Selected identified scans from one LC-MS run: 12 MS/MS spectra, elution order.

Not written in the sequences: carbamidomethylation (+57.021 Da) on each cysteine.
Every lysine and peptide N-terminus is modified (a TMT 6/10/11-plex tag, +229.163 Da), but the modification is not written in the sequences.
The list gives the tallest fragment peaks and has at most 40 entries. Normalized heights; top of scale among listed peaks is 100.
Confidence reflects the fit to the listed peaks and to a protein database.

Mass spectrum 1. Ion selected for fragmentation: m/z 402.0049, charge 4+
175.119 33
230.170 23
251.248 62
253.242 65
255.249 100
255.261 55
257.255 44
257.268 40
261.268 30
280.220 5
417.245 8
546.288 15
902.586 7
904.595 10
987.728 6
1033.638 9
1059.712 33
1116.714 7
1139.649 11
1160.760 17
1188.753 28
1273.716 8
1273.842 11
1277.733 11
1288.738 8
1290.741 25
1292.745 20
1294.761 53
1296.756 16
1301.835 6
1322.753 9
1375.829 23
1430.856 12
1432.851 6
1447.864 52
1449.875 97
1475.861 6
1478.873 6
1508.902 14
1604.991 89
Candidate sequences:
1. KKDELER | very likely, 90%
Ion assignments: 1604.991 [p], 1059.712 [b3], 175.119 [y1], 1188.753 [b4], 230.170 [intact tag], 1160.760 [a4], 546.288 [y4], 1273.842 [a5], 417.245 [y3], 1301.835 [b5]

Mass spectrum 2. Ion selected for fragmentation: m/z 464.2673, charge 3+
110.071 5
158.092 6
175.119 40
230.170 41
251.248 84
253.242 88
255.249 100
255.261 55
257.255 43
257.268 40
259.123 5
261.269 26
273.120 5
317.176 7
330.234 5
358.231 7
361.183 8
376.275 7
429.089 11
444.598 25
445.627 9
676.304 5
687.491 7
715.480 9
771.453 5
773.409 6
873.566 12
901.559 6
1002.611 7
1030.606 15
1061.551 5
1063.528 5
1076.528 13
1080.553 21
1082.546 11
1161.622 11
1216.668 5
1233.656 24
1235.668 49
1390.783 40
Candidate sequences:
1. QKWEADR | near certain, 99%
Ion assignments: 230.170 [intact tag], 1390.783 [p], 175.119 [y1], 1030.606 [b4], 873.566 [a3], 715.480 [b2], 361.183 [y3], 358.231 [b1], 687.491 [a2], 1002.611 [a4], 901.559 [b3], 158.092 [y1-NH3], 1216.668 [b6], 676.304 [y5], 273.120 [y2-NH3], 330.234 [a1]

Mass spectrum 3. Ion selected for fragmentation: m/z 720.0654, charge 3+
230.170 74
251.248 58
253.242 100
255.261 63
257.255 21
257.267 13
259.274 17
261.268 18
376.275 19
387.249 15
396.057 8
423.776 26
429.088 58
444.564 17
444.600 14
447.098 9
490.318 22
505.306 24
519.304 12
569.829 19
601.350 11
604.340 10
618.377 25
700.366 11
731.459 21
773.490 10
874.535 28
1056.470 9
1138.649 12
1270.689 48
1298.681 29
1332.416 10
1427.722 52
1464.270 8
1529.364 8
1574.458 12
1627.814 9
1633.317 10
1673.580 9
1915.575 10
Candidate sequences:
1. KGETYTCEIQNK | near certain, 99%
Ion assignments: 230.170 [intact tag], 1427.722 [b8], 1270.689 [a7], 1298.681 [b7], 874.535 [b4], 618.377 [y3], 490.318 [y2], 731.459 [y4], 569.829 [b6++], 376.275 [y1], 387.249 [b3++], 519.304 [b5++], 1138.649 [b6], 601.350 [y3-NH3], 773.490 [b3]

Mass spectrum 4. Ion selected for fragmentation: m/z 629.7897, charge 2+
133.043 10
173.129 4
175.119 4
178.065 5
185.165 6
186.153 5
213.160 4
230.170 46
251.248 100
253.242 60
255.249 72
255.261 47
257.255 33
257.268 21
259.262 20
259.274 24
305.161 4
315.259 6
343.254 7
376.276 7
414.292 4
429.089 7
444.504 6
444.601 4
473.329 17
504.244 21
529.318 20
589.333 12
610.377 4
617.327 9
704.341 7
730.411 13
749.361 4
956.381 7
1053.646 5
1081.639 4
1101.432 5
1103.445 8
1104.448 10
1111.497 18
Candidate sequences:
1. GCGICCRF | very likely, 90%
Ion assignments: 230.170 [intact tag], 504.244 [b3], 589.333 [a4], 133.043 [immonium C(cam)], 617.327 [b4], 305.161 [y2-NH3]

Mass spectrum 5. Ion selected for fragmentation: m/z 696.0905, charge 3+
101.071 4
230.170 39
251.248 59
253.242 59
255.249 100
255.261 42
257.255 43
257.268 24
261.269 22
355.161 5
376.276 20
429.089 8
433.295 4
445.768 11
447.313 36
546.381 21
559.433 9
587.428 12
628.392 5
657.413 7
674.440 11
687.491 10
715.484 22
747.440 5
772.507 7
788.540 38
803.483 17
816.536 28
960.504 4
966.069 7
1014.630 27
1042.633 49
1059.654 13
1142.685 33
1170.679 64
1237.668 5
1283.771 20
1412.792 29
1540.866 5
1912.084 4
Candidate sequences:
1. KQTPEQLEQVAK | near certain, 99%
Ion assignments: 1170.679 [b6], 1042.633 [b5], 230.170 [intact tag], 788.540 [a3], 447.313 [y2], 816.536 [b3], 1014.630 [a5], 715.484 [b2], 546.381 [y3], 1283.771 [b7], 376.276 [y1], 803.483 [y5], 587.428 [b1], 674.440 [y4], 687.491 [a2], 559.433 [a1], 657.413 [y4-NH3], 355.161 [internal PEQ], 1540.866 [b9], 101.071 [immonium Q]

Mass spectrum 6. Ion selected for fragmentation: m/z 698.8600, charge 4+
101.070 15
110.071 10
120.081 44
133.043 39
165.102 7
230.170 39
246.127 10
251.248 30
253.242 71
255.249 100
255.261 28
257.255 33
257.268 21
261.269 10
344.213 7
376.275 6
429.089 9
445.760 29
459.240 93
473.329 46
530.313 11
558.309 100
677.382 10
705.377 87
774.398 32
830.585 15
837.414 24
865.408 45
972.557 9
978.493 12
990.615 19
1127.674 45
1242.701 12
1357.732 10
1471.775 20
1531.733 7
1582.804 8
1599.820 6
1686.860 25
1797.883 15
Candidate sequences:
1. NDVFCLQSQNDDHCKPK | near certain, 99%
Ion assignments: 558.309 [b3], 459.240 [b2], 705.377 [b4], 473.329 [y2], 1127.674 [y5], 865.408 [b5], 120.081 [immonium F], 230.170 [intact tag], 133.043 [immonium C(cam)], 1686.860 [y10], 837.414 [a5], 1471.775 [y8], 990.615 [y4], 830.585 [y3], 101.070 [immonium Q], 1797.883 [y11-NH3], 978.493 [b6], 1242.701 [y6], 530.313 [a3], 110.071 [immonium H], 1357.732 [y7], 677.382 [a4], 1582.804 [y9-NH3], 344.213 [b1], 376.275 [y1], 1599.820 [y9]

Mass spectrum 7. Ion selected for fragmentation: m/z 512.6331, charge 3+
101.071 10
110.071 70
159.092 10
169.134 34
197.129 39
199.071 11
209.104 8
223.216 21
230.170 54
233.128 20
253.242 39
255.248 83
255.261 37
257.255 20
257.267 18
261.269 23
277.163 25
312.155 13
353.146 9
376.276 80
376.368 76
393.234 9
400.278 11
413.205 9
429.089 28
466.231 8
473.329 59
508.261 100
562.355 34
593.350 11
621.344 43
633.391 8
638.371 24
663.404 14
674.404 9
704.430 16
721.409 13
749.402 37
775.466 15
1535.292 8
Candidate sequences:
1. YDLQLSNPK | near certain, 99%
Ion assignments: 508.261 [b2], 376.276 [y1], 473.329 [y2], 230.170 [intact tag], 621.344 [b3], 749.402 [b4], 721.409 [a4], 593.350 [a3], 101.071 [immonium Q], 674.404 [y4], 393.234 [b1]

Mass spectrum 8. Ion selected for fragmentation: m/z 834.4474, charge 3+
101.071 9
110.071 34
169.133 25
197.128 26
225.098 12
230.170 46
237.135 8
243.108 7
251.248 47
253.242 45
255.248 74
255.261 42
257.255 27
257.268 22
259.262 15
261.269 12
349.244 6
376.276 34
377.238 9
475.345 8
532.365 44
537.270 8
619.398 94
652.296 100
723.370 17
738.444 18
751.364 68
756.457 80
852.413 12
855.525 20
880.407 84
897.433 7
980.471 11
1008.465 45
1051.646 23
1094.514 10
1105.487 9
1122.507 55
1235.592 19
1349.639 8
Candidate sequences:
1. FCDVEQNLGGTPVVHSGVK | near certain, 99%
Ion assignments: 652.296 [b3], 619.398 [y4], 880.407 [b5], 756.457 [y5], 751.364 [b4], 1122.507 [b7], 230.170 [intact tag], 1008.465 [b6], 532.365 [y3], 376.276 [y1], 110.071 [immonium H], 197.128 [internal PV], 169.133 [internal PV-CO], 1051.646 [y8], 855.525 [y6], 1235.592 [b8], 738.444 [y5-H2O], 723.370 [a4], 225.098 [internal HS], 852.413 [a5], 980.471 [a6], 1094.514 [a7], 377.238 [b1], 101.071 [immonium Q], 1105.487 [b7-NH3], 475.345 [y2], 237.135 [internal VH], 1349.639 [b10], 537.270 [b2], 243.108 [internal QN], 349.244 [a1]

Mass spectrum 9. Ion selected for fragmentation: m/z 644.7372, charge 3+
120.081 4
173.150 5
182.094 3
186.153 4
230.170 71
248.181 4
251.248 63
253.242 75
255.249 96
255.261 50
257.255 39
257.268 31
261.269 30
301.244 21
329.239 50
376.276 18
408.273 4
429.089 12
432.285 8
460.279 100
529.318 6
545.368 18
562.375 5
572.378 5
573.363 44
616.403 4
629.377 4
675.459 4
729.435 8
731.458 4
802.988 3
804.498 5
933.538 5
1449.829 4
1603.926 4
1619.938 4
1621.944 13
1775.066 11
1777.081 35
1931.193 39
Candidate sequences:
1. VAEKLEELSVK | very likely, 90%
Ion assignments: 230.170 [intact tag], 329.239 [b1], 301.244 [a1], 376.276 [y1], 729.435 [b9++], 529.318 [b3], 562.375 [y3], 804.498 [y5], 933.538 [y6], 629.377 [b7++], 675.459 [y4]

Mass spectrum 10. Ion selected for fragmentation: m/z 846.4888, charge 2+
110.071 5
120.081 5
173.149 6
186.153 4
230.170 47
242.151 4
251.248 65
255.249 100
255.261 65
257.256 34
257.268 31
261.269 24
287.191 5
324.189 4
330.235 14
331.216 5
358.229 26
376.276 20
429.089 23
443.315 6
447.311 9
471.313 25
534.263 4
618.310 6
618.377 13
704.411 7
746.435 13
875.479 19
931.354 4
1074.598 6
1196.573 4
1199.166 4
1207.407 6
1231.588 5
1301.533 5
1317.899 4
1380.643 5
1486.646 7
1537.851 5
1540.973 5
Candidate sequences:
1. GALFQELQEAK | near certain, 99%
Ion assignments: 230.170 [intact tag], 358.229 [b2], 471.313 [b3], 376.276 [y1], 875.479 [b6], 330.235 [a2], 746.435 [b5], 618.377 [b4], 447.311 [y2], 704.411 [y4], 443.315 [a3], 1074.598 [y7], 287.191 [b1], 120.081 [immonium F]

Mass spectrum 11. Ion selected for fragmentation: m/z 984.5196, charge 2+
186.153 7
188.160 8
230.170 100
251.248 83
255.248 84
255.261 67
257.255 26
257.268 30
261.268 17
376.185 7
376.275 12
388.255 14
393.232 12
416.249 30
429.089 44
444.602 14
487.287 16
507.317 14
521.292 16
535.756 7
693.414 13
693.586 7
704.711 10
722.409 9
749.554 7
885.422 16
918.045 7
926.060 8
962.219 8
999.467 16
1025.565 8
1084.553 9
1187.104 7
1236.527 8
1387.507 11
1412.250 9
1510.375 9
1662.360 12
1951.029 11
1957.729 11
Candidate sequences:
1. WAGPEDNIYSVMK | near certain, 99%
Ion assignments: 230.170 [intact tag], 416.249 [b1], 885.422 [b6], 999.467 [b7], 487.287 [b2], 388.255 [a1], 507.317 [y2], 693.414 [y4], 376.275 [y1]

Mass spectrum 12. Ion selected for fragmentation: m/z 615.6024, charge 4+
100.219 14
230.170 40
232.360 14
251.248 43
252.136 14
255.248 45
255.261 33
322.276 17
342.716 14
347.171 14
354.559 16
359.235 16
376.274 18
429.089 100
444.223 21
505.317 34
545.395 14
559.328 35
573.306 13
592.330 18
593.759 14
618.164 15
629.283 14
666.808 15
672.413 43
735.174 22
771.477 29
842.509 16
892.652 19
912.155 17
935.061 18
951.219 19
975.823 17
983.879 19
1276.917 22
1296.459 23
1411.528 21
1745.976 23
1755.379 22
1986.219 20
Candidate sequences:
1. VETIVAPPGGYLTNAEIEK | very likely, 90%
Ion assignments: 672.413 [b4], 230.170 [intact tag], 559.328 [b3], 505.317 [y2], 771.477 [b5], 376.274 [y1], 842.509 [b6]

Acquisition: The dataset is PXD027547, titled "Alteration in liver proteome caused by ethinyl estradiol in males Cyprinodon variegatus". Taxonomy: Cyprinodon variegatus. The study asks how the synthetic estrogen ethinyl estradiol changes the liver proteome of adult male sheepshead minnow. Fish were exposed to 100 ng/L ethinyl estradiol or a DMSO solvent control for 7 days. Five pools per treatment, each of three fish, were labelled in one TMT10-plex set and split into 8 fractions. The sample: run type: fraction series; material: liver; sex: male; TMT mix: 5 ethinyl estradiol 100 ng/L pools and 5 solvent control (DMSO) pools; time: 7 days exposure. Proteins were proteolysed with trypsin. Acquired on LTQ Orbitrap Elite.